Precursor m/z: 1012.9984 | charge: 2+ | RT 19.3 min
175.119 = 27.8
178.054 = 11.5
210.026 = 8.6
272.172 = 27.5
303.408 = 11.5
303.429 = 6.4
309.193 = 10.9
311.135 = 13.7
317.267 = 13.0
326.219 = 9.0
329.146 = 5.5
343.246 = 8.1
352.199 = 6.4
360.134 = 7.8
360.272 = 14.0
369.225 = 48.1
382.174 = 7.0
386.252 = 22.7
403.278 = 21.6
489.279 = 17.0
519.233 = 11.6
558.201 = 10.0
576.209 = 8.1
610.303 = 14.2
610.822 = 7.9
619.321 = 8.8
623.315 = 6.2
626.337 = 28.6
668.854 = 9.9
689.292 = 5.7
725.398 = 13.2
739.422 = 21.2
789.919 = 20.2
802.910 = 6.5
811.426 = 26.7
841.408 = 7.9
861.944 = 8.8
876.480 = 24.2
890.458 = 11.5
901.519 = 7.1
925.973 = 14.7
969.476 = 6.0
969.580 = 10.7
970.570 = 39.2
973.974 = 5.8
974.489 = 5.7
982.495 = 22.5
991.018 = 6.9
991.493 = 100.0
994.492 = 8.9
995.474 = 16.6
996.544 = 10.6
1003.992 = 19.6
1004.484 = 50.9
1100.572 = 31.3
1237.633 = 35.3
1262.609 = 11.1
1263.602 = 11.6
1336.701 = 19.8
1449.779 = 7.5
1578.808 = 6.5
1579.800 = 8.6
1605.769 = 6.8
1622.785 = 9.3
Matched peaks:
| m/z | ion |
|---|---|
| 175.119 | y1 +R |
| 489.279 | y5 |
| 626.337 | y6 +H |
| 739.422 | y7 +L |
| 876.480 | y8 +H |
| 1100.572 | y10 +SH |
| 1237.633 | y11 +H |
| 619.321 | y11++ |
| 1336.701 | y12 +V |
| 668.854 | y12++ |
| 1449.779 | y13 +I |
| 725.398 | y13++ |
| 789.919 | y14++ +E |
| 861.944 | y16++ +GS |
| 890.458 | y17++ +G |
| 925.973 | y18++ +A |
| 360.134 | b4 |
| 576.209 | b6 +SE |
| 689.292 | b7 +I |
| 558.201 | b6-H2O |
| 1003.992 | prec-H2O++ |
| 1004.484 | prec-NH3++ |
Leading candidate: [Carbamyl]-MAGGSEIVHSHHLHGGSIR
Probability correct: 85%
Could also be: anything else - 15%
Calculated mass: 2023.9759 Da; Mass error: +3.1 ppm; Bonds covered: 14 of 18; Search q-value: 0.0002; Source protein: Plastocyanin-like domain-containing protein (NITINOP_0728, A0A0S4KMV8); Position in protein: 410-428; Taxon: Candidatus Nitrospira; Precursor neutral mass: 2023.982 Da

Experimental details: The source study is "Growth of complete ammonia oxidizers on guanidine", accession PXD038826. Sample from Candidatus Nitrospira inopinata. Proteomics of the comammox bacterium Nitrospira inopinata grown on guanidine or ammonium as sole substrate. The design compares protein expression between the two substrate treatments, with replicate cultures. For digestion, trypsin was used. Instrument: Q Exactive HF, HCD.